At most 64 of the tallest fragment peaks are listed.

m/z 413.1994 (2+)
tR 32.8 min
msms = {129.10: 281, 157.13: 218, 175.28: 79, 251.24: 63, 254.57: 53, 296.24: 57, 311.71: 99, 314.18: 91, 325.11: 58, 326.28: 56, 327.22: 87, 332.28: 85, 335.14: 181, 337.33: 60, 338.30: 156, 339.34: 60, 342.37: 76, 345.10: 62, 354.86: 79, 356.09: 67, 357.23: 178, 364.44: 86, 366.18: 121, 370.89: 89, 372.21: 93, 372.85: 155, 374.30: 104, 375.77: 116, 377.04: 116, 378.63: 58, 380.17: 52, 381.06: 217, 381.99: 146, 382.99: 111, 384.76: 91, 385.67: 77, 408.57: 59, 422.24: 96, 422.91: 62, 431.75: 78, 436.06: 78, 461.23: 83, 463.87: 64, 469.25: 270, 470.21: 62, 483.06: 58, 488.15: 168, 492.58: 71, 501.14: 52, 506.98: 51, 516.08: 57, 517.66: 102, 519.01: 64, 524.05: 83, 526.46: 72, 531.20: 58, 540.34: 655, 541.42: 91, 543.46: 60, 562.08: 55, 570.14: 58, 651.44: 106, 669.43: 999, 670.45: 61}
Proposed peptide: GVEAMYR
Confidence: high, 99%
Modifications: none; Formula: C35H56N10O11S; Calculated mass: 824.3851 Da; Precursor mass error: -1.0 ppm; Explained intensity: 44%; Backbone bonds with an ion: 6 of 6; From protein: RNB domain-containing ribonuclease (FQA18_14845, A0A558G808); Location: 265-271; Precursor neutral mass: 824.384 Da
Peaks accounted for:
- 129.10: a2
- 157.13: b2
- 175.28: y1
- 338.30: y2
- 357.23: b4
- 384.76: y6 2+
- 469.25: y3
- 488.15: b5
- 540.34: y4
- 541.42: y4 isotope
- 651.44: b6
- 669.43: y5
- 670.45: y5 isotope

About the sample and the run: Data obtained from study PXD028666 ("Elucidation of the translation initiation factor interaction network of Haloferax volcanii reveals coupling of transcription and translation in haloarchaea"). The sample was taken from Haloferax volcanii. The sample: material: cytoplasmic extract, nickel affinity eluate; extract: His6-tag co-affinity isolation, tryptic digest. Digest: trypsin. The measurements used LTQ Orbitrap Velos as the mass spectrometer and CID for fragmentation. MS2 resolution: low (0.5 m/z tolerance).